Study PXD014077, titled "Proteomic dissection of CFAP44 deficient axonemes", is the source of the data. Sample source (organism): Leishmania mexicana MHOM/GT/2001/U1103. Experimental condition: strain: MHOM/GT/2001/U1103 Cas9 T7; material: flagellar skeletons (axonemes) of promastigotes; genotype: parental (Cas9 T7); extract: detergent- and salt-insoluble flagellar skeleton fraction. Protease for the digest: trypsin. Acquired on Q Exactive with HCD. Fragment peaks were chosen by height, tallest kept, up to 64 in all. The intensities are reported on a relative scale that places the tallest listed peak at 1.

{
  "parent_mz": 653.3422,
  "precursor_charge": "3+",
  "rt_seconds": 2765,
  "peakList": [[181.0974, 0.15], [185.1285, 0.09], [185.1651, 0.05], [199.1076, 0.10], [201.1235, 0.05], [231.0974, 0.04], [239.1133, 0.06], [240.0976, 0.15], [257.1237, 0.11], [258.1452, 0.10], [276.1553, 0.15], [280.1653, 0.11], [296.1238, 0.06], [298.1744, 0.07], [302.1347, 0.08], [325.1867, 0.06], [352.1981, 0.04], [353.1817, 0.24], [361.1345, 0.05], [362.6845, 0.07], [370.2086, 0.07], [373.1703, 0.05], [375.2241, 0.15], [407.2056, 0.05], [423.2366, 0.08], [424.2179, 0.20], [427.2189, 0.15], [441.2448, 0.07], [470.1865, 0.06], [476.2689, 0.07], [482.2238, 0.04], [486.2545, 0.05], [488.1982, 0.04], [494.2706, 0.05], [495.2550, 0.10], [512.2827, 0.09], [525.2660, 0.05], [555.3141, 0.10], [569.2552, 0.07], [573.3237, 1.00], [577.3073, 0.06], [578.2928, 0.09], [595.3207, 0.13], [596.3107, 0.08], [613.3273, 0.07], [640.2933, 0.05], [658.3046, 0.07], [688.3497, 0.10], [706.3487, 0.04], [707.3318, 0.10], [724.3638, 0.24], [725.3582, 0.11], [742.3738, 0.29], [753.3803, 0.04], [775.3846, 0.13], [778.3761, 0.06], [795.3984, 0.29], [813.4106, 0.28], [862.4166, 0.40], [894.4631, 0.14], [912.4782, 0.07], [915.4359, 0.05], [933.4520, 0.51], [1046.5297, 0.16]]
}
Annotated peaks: y5+ 573.3237, y9+ 933.4520, y8+ 862.4166, b8-H2O+ 795.3984, b7+ 742.3738, b8+ 813.4106, b3-NH3+ 353.1817, b7-H2O+ 724.3638, b4-NH3+ 424.2179, y10+ 1046.5297, int. PT-H2O 181.0974, int. PTVE 427.2189, y2+ 276.1553, y3+ 375.2241, b2-NH3+ 240.0976, b9-H2O+ 894.4631, b6-H2O+ 595.3207, y7+ 775.3846, b2+ 257.1237, int. PTV-H2O 280.1653, int. PT 199.1076, b5-NH3+ 495.2550, y5-H2O+ 555.3141, y6+ 688.3497, y2-H2O+ 258.1452, b5+ 512.2827, int. LA 185.1285, b4-H2O+ 423.2366, int. ATE 302.1347, b9+ 912.4782, b4+ 441.2448, b3+ 370.2086, int. PTV 298.1744, b6+ 613.3273, y4+ 476.2689, b2-H2O+ 239.1133, y9-H2O+ 915.4359, int. ASSD 361.1345, int. AATE 373.1703, b5-H2O+ 494.2706, int. TV 201.1235, int. TE 231.0974, b3-H2O+ 352.1981
Best candidate: QQLAATEAVIASSDPTVEK
Probability correct: 99%
Modified residues: none | Molecular formula: C83H140N22O32 | Calculated mass: 1957.0004 Da | Precursor mass error: +2.2 ppm | Share of listed intensity explained: 84% | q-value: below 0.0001 | Protein match: Uncharacterized protein (LMXM_22_0730, E9AVQ7) | Residues: 164-182 | Protein's organism: Leishmania mexicana | Neutral mass: 1957.005 Da | Residues the ladder does not order: E18-K19